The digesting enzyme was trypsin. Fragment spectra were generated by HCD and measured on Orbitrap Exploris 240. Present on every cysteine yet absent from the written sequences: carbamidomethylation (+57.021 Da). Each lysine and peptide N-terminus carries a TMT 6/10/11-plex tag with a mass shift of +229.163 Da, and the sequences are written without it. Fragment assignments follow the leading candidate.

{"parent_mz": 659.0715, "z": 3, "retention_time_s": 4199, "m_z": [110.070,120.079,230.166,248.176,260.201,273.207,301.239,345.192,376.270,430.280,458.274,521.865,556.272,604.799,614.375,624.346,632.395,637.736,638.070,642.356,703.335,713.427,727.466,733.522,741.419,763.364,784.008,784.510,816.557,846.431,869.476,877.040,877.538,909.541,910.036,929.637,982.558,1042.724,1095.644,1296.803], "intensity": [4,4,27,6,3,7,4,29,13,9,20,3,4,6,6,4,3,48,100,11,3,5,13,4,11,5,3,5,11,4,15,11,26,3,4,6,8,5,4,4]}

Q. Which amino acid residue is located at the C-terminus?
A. Lysine (K).

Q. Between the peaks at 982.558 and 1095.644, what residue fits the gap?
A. A residue mass of 113.084, that of leucine or isoleucine (L/I), matches the observed gap of 113.086.

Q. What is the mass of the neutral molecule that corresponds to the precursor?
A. By the relation M = (m/z − 1.00728) × 3, M is 1974.193 Da.

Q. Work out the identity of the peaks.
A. {"230.166": "cleaved tag", "345.192": "b1", "376.270": "y1", "430.280": "a2", "458.274": "b2", "624.346": "b4-H2O", "637.736": "prec-CH4SO^3+", "638.070": "prec-CH4SO^3+ isotope", "642.356": "b4", "713.427": "a5", "733.522": "y2", "741.419": "b5", "816.557": "y3-CH4SO", "869.476": "b6", "929.637": "y4-CH4SO", "982.558": "b7", "1042.724": "y5-CH4SO", "1095.644": "b8"}

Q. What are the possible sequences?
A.
#1 DLPSVQLLM(ox)KK 99%

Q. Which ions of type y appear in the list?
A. y1 and y2.

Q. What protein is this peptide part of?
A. Spectrin beta chain (Sptbn2, Q68FG2), residues 1519 to 1529.